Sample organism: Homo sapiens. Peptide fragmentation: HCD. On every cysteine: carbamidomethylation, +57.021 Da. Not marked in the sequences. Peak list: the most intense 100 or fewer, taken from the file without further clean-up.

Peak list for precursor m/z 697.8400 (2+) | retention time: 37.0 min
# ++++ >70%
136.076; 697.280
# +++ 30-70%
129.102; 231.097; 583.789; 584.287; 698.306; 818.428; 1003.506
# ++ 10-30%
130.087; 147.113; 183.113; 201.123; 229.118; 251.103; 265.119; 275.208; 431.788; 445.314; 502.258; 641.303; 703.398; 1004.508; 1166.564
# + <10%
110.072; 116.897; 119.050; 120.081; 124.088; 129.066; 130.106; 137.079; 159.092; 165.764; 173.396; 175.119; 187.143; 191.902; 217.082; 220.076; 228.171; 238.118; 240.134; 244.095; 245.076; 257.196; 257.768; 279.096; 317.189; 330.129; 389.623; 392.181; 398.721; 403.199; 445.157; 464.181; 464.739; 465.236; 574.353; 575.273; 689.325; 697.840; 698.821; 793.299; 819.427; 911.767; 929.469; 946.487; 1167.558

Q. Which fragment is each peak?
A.
mz,ion
129.102,y(1)-H2O
130.087,y(1)-NH3
130.106,y(1)-H2O M+1
136.076,Imm-Y
137.079,Imm-Y M+1
147.113,y(1)
201.123,a(2)
217.082,internal-DE-CO
228.171,internal-VK
229.118,b(2)
244.095,internal-QD
245.076,internal-DE
251.103,internal-DY-CO
257.196,y(2)-H2O
275.208,y(2)
279.096,internal-DY
330.129,internal-EEA
392.181,b(3)
445.157,internal-DEEA
445.314,y(4)
464.181,internal-DYGQ
464.739,y(8)-H2O++
465.236,y(8)-NH3++
502.258,y(9)++
574.353,y(5)
575.273,y(10)-NH3++
583.789,y(10)++
584.287,y(10)++ M+1
641.303,y(11)++
689.325,precursor-NH3++
697.840,precursor++
703.398,y(6)
818.428,y(7)
819.427,y(7) M+1
929.469,y(8)-NH3
946.487,y(8)
1003.506,y(9)
1004.508,y(9) M+1
1166.564,y(10)
1167.558,y(10) M+1

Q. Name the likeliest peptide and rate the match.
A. IDYGQDEEAVKK
Posterior probability: 90%

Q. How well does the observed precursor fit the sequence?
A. The calculated m/z equals 697.8435; accordingly, the error equals -5.1 ppm.

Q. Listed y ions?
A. y1, y2, y4, y5, y6, y7, y8, y9, y10 and y11.

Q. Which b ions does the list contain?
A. b2 and b3.

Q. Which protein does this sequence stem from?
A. Poly [ADP-ribose] polymerase 1 (PARP1, P09874), residues 643 to 654.